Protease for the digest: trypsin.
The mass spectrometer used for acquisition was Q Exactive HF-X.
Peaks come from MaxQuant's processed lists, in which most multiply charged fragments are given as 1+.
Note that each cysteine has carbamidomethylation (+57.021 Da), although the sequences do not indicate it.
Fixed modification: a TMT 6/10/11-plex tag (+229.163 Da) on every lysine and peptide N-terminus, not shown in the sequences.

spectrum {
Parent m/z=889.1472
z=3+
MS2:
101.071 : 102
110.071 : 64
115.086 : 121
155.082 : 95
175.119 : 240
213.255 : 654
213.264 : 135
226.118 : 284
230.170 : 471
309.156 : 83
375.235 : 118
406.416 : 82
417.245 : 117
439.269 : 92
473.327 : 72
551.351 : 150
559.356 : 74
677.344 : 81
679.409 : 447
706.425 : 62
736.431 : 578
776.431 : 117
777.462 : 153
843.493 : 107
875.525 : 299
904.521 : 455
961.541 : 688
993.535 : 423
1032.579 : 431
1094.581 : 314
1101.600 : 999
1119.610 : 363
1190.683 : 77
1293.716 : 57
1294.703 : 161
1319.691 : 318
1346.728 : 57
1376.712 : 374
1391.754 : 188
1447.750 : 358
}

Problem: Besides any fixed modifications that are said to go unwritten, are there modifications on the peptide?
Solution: No modification to report.

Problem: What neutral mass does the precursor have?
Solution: Taking the proton mass 1.00728 off the m/z and then multiplying by 3 gives 2664.420 Da.

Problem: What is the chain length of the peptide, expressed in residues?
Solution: Length: 25 residues.

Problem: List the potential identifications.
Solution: AHLQGPAGASVAGPQTSEAFAITVR, firm

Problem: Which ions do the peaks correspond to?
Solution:
101.071: imm(Q)
110.071: imm(H)
155.082: internal GP
175.119: y1
226.118: internal PQ
230.170: tag ion
375.235: y3
417.245: b6²⁺
551.351: b3
559.356: y5
679.409: b4
706.425: y6
736.431: b5
777.462: y7
904.521: b7
961.541: b8
993.535: y9
1032.579: b9
1094.581: y10
1101.600: b10-H2O
1119.610: b10
1319.691: y12
1346.728: b13
1376.712: y13
1447.750: y14

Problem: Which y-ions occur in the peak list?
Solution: y1, y3, y5, y6, y7, y9, y10, y12, y13 and y14.

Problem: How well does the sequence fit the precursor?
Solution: Expected m/z 889.1468; deviation +0.4 ppm.

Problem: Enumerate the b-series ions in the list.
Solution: b3, b4, b5, b6, b7, b8, b9, b10 and b13.

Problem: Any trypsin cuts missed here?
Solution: None.